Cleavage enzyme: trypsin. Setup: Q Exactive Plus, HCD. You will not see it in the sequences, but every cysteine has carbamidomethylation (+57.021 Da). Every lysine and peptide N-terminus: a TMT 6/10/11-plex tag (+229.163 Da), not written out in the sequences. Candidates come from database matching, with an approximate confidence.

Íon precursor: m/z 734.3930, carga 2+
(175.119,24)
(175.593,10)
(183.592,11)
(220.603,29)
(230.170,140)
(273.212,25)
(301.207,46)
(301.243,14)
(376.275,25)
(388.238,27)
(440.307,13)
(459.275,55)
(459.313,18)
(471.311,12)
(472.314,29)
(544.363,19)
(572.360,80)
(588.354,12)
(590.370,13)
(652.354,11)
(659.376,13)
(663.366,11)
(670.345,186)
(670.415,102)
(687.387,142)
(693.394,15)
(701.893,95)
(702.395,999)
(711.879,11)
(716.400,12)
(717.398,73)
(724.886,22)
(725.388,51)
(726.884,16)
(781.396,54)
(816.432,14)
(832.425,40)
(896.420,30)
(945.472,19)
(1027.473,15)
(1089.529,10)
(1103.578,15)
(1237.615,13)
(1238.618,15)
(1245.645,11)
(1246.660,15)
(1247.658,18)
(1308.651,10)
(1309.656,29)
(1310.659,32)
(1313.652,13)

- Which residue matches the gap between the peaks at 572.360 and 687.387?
  They sit 115.027 apart, and that matches asparagine (N) with deamidation (residue mass 115.027).

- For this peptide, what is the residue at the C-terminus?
  K (lysine).

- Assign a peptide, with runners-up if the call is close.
  ASAIN[+0.9840]EEM[+15.9949]K - 0.99

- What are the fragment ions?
  230.170: tag ion; 273.212: a1; 301.207: b1; 376.275: y1; 388.238: b2; 459.275: b3; 459.313: y2-CH4SO; 544.363: a4; 572.360: b4; 588.354: y3-CH4SO; 652.354: y3; 687.387: b5; 702.395: p-CH4SO^2; 717.398: y4-CH4SO; 725.388: p-H2O^2; 781.396: y4; 816.432: b6; 832.425: y5-CH4SO; 896.420: y5; 945.472: b7; 1103.578: y8-CH4SO

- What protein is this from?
  Malate dehydrogenase (E8L03_13895, A0ABX6NIA6), residues 334 to 342; it is shared, with other genes numbering 1.

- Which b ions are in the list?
  b1, b2, b3, b4, b5, b6 and b7.

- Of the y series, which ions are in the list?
  y1, y3, y4 and y5.